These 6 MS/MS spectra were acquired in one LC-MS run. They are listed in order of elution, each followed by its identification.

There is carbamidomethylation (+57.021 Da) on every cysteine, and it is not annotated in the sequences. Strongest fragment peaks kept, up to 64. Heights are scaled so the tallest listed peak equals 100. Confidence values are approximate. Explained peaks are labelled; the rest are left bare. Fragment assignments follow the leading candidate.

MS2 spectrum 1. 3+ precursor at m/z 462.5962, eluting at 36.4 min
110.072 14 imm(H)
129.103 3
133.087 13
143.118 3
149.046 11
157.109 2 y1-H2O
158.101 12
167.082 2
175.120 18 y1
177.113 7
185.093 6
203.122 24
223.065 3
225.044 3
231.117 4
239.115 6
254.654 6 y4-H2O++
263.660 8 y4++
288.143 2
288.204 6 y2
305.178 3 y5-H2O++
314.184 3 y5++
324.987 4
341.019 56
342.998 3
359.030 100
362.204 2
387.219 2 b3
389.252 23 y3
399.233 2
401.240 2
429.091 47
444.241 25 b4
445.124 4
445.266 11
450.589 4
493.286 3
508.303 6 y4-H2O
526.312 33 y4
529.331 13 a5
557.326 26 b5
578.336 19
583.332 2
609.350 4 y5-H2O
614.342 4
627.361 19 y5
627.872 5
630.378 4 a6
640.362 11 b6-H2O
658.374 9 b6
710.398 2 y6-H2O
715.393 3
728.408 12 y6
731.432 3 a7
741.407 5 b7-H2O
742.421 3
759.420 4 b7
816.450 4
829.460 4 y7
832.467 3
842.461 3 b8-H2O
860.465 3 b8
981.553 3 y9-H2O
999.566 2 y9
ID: RMVGLTTTHTLR
Match confidence: 99%
Mods: none; Intensity explained: 42%

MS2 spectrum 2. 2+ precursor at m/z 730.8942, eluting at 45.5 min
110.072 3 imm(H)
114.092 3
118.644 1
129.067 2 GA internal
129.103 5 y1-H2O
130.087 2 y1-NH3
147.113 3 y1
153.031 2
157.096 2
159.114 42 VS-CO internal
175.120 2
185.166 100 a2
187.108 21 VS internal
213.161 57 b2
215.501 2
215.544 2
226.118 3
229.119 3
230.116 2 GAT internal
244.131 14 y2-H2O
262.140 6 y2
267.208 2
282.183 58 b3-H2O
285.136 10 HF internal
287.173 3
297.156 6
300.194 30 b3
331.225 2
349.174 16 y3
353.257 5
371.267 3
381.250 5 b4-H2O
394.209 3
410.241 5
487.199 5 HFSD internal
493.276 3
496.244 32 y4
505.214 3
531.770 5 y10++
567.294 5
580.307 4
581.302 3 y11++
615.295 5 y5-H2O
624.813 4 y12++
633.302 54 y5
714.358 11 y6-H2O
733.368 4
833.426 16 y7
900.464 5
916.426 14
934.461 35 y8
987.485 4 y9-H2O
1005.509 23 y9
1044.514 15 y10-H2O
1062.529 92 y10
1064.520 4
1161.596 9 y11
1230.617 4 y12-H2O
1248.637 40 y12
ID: LVSVGATTVHFSDK
Match confidence: 99%
Mods: none; Intensity explained: 89%

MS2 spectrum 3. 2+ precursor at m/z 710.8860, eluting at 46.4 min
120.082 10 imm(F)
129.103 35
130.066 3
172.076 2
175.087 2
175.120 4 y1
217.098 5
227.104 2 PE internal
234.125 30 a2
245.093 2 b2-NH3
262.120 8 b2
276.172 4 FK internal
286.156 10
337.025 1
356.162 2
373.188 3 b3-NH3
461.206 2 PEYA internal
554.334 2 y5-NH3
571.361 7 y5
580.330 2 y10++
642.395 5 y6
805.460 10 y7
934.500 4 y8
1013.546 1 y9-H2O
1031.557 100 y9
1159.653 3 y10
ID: NFKPEYAPISVR
Match confidence: 99%
Mods: none; Intensity explained: 77%

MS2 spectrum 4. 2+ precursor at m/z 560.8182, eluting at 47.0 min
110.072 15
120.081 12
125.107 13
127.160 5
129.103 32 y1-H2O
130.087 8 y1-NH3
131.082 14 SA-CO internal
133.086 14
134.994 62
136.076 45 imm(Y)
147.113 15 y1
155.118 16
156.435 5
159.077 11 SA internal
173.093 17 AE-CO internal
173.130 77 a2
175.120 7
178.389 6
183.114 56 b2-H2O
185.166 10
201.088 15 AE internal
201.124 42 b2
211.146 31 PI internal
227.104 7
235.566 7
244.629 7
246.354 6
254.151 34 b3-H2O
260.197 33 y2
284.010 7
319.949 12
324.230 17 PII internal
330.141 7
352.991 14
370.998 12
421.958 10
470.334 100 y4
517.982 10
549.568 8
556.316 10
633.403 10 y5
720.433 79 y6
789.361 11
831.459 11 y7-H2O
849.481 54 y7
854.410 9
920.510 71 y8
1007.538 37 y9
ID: LSAESYPIIK
Match confidence: 99%
Mods: none; Intensity explained: 73%

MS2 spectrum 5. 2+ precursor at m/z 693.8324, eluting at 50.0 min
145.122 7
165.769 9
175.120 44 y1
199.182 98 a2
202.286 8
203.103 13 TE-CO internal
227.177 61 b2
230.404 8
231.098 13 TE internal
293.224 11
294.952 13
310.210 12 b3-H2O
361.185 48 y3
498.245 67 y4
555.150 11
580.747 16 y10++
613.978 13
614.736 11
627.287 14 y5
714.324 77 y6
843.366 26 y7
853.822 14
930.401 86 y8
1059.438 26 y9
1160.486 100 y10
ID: LLTESESEHGER
Match confidence: 99%
Mods: none; Intensity explained: 87%

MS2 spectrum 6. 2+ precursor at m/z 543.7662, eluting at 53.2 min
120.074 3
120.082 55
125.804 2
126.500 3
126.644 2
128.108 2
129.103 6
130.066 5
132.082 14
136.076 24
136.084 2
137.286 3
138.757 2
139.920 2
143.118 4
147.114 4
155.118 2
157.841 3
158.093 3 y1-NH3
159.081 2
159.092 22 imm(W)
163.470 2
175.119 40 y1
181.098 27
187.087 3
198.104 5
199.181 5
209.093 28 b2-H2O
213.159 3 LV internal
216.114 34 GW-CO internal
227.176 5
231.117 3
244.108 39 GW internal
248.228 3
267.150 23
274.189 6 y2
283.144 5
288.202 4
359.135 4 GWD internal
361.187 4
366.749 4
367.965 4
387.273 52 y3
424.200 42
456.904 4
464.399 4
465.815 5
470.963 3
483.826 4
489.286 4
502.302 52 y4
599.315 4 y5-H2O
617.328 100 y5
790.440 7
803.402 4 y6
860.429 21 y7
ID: EPGWDDLVR
Match confidence: 99%
Mods: none; Intensity explained: 57%

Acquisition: The biological material was derived from Homo sapiens. The experiment used HCD for fragmentation.